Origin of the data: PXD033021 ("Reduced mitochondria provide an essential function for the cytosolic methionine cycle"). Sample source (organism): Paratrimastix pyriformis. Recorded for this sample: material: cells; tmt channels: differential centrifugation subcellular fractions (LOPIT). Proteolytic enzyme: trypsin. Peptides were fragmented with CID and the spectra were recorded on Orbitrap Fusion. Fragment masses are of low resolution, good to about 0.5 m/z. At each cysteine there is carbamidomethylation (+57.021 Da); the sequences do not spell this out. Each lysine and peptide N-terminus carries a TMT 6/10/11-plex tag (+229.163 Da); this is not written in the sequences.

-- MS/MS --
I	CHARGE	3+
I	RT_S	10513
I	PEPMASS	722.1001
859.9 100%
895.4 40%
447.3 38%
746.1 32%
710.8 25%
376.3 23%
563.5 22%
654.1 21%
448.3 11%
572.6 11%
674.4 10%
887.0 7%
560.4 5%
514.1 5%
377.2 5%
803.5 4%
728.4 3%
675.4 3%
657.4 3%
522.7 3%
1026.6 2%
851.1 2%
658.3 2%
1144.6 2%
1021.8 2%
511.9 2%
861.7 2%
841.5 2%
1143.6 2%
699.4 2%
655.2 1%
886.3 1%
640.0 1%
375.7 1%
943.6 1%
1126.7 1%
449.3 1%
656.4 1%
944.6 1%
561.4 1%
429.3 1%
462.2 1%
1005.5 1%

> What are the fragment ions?
376.3 y1 | 377.2 y1+i | 447.3 y2 | 448.3 y2+i | 514.1 b7-H2O²⁺ | 522.7 b7²⁺ | 560.4 y3 | 561.4 y3+i | 563.5 b8-H2O²⁺ | 572.6 b8²⁺ | 654.1 b9²⁺ | 657.4 y4-NH3 | 674.4 y4 | 675.4 y4+i | 710.8 b10²⁺ | 728.4 y5-NH3 | 746.1 b11²⁺ | 859.9 b13²⁺ | 895.4 b14²⁺ | 1026.6 b7-H2O | 1143.6 b8

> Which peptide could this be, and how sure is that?
VQELLMTVYLANLAK
Match confidence: firm, 99%

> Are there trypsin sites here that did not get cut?
It has none.

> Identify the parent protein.
Eukaryotic translation initiation factor 3 subunit F (PAPYR_5136, A0ABQ8UM62), residues 741 to 755.

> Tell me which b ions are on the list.
b7, b8, b9, b10, b11, b13 and b14.